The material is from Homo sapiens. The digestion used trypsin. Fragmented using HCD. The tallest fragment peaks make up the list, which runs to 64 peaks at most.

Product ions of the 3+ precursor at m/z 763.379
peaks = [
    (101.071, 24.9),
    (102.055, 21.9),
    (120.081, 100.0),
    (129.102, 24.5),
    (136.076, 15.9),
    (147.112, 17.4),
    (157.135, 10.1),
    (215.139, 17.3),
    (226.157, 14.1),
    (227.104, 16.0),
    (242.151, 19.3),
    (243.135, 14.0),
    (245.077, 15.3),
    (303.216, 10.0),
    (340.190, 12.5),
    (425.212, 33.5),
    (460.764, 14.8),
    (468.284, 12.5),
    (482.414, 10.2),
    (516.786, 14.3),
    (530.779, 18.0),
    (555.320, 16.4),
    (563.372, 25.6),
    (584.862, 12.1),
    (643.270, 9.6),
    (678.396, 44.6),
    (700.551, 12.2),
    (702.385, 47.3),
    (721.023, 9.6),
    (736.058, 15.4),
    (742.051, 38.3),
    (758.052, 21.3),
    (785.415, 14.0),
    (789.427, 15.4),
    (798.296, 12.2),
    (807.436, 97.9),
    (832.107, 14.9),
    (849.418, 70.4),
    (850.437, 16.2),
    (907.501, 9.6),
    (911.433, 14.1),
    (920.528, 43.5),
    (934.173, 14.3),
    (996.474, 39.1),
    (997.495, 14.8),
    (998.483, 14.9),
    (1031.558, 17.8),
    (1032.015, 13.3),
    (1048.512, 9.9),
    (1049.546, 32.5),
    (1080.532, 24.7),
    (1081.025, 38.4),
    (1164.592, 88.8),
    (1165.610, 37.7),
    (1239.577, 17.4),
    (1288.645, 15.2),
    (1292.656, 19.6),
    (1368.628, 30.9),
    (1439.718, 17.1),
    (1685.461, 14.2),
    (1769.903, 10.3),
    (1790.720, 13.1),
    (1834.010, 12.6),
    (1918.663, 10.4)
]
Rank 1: KPEISFM(ox)FQDEIEDFLRK, probability 0.99
Mods: oxidation on M7
Theoretical neutral mass: 2287.1195 Da
Bond coverage: 15 of 17
From protein: E3 UFM1-protein ligase 1 (UFL1, O94874)
Position in protein: 471-488
Protein's organism: Homo sapiens
Measured neutral mass: 2287.115 Da
Explained peaks:
147.112 → y1
303.216 → y2
563.372 → y4
678.396 → y5
807.436 → y6
920.528 → y7
460.764 → y7^2
1049.546 → y8
1164.592 → y9
1292.656 → y10
1439.718 → y11
1080.532 → y17^2
226.157 → b2
468.284 → b4
555.320 → b5
702.385 → b6
849.418 → b7
425.212 → b7^2
996.474 → b8
1239.577 → b10
1368.628 → b11
129.102 → y1-H2O
789.427 → y6-H2O
1031.558 → y8-H2O
742.051 → precursor-CH4SO^3
215.139 → int(EI-CO)
227.104 → int(PE)
243.135 → int(EI)
245.077 → int(DE)
340.190 → int(PEI)
101.071 → Imm-Q
102.055 → Imm-E
120.081 → Imm-F
1081.025 → y17^2 isotope